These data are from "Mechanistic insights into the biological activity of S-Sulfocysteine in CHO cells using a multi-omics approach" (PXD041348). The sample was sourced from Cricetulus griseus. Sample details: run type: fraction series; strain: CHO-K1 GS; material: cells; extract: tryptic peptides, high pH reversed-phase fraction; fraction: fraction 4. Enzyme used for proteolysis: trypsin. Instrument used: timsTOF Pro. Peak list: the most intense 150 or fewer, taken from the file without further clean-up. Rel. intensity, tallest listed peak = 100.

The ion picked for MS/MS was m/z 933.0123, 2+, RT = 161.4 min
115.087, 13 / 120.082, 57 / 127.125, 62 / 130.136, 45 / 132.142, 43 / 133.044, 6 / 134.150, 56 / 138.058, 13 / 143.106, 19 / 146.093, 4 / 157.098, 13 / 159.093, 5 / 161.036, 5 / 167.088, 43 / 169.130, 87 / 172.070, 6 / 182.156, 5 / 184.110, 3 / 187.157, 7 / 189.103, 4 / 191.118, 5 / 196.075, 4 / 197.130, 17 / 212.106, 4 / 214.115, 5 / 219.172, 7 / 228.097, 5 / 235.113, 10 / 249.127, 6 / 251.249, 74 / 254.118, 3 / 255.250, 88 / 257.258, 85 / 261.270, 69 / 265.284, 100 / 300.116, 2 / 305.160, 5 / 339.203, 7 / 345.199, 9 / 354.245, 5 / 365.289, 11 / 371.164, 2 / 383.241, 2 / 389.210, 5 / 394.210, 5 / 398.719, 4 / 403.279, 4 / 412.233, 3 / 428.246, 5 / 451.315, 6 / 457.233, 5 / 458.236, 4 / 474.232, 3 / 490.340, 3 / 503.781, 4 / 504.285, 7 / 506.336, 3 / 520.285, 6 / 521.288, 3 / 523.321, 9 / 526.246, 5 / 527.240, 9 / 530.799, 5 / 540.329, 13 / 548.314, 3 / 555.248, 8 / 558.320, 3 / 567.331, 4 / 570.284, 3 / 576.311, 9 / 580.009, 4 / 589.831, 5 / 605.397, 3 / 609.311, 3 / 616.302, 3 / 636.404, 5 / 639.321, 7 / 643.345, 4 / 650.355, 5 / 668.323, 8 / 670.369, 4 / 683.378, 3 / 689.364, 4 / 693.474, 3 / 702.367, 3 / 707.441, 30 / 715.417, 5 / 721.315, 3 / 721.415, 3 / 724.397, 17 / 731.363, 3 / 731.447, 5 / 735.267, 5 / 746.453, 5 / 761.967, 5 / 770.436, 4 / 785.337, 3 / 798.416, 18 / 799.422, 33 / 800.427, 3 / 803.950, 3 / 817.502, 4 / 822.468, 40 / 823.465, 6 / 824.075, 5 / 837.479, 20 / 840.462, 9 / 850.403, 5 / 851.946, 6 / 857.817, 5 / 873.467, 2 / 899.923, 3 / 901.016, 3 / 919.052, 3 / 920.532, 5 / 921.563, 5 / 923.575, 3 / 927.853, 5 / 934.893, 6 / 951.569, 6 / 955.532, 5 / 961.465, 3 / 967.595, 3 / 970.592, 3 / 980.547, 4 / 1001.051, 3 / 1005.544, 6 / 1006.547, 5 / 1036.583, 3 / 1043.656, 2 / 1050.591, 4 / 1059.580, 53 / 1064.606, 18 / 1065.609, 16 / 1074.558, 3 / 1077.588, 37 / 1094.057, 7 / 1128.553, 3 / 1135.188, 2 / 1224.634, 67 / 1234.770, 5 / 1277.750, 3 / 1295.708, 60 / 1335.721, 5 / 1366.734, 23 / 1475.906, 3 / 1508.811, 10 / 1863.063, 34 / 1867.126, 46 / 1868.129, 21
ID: [+304.2071]-AFLADPSAFAAAAPVAA, probability 99%
Chemical formula: C81[13C]7H134N18[15N]2O24
Theoretical neutral mass: 1864.0055 Da
Error: +2.4 ppm
Cleavages seen: 9 of 16
Observed mass: 1864.010 Da
Peptide ends: one end was not made by the enzyme
Assigned peaks: 428.246: y5 | 523.321: b2 | 636.404: b3 | 707.441: b4 | 822.468: b5 | 1077.588: b8 | 1295.708: b10 | 1366.734: b11 | 1508.811: b13 | 339.203: y4-H2O | 1059.580: b8-H2O | 474.232: int PSAFA | 120.082: immonium F | 127.125: reporter ion | 130.136: reporter ion | 132.142: reporter ion | 134.150: reporter ion | 823.465: b5 iso1